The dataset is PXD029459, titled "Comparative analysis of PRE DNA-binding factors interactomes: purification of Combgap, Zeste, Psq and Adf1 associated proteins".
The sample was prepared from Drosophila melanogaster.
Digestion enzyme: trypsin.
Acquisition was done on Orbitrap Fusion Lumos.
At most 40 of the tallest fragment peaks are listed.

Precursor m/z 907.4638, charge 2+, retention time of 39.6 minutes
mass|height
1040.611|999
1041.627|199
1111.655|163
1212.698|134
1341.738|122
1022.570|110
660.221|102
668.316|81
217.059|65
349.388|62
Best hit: DQTQETAPPSTDVAILK
Confidence in the match: 90%
Theoretical neutral mass: 1812.9105 Da | Intensity explained: 75% | Cleavages seen: 4 of 16 | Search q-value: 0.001
Peaks accounted for: y10+ = 1040.611, y11+ = 1111.655, y12+ = 1212.698, y13+ = 1341.738, y10-H2O+ = 1022.570